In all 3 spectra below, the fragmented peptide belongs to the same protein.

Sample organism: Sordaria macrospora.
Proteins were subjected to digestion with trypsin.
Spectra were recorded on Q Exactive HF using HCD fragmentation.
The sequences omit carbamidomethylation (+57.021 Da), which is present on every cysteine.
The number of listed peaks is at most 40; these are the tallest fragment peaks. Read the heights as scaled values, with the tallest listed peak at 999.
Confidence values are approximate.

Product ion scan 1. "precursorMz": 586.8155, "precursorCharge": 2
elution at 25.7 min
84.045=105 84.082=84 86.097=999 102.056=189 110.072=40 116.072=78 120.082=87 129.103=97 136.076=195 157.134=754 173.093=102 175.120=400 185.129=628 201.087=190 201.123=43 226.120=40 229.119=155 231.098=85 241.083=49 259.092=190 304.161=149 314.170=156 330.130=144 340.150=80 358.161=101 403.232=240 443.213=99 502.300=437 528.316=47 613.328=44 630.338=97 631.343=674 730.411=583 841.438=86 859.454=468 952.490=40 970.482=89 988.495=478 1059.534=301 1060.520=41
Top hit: LAEEVEVVER, almost certain
Fragment ions: 84.045: imm(E-H2O), 86.097: imm(L/I), 102.056: imm(E), 157.134: a2, 173.093: internal AE-CO, 175.120: y1, 185.129: b2, 201.087: internal AE, 201.123: internal EV-CO, 229.119: internal EV, 231.098: internal EE-CO, 241.083: internal EE-H2O, 259.092: internal EE, 304.161: y2, 314.170: b3, 330.130: internal AEE, 340.150: internal EEV-H2O, 358.161: internal EEV, 403.232: y3, 443.213: b4, 502.300: y4, 613.328: y5-H2O, 631.343: y5, 730.411: y6, 841.438: y7-H2O, 859.454: y7, 970.482: y8-H2O, 988.495: y8, 1059.534: y9

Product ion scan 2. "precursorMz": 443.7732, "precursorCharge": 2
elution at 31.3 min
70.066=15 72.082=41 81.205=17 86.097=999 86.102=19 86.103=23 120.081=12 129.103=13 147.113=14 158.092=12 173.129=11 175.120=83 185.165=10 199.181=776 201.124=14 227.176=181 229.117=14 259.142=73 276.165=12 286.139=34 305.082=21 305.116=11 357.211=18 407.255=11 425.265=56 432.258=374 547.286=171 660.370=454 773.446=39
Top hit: LILDGVTR, almost certain
Fragment ions: 72.082: imm(V), 86.097: imm(L/I), 158.092: y1-NH3, 173.129: internal VT-CO, 175.120: y1, 199.181: a2, 201.124: internal VT, 227.176: b2, 229.117: internal LD, 259.142: y2-NH3, 276.165: y2, 286.139: internal LDG, 432.258: y4, 547.286: y5, 660.370: y6

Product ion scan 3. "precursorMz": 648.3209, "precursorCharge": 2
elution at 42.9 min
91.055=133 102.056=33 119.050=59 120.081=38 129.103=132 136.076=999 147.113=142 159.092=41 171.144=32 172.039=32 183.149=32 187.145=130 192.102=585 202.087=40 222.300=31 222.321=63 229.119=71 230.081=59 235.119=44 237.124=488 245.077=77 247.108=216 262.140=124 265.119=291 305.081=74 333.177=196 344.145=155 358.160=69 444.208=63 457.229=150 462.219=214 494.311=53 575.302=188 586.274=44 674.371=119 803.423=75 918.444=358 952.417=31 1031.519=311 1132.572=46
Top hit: YTIDEVIEADK, almost certain
Fragment ions: 102.056: imm(E), 129.103: y1-H2O, 136.076: imm(Y), 147.113: y1, 229.119: internal ID, 237.124: a2, 245.077: internal DE, 247.108: b2-H2O, 262.140: y2, 265.119: b2, 333.177: y3, 344.145: internal DEV, 358.160: internal IDE, 444.208: y4-H2O, 457.229: internal IDEV, 462.219: y4, 575.302: y5, 674.371: y6, 918.444: y8, 1031.519: y9, 1132.572: y10

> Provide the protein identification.
Branched-chain-amino-acid aminotransferase (SMACR_05595, A0A8S8ZEV9).

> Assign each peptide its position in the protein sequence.
LILDGVTR (304-311), LAEEVEVVER (322-331), YTIDEVIEADK (333-343).

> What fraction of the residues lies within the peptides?
The peptides cover 29 of the 431 residues, i.e. 7%.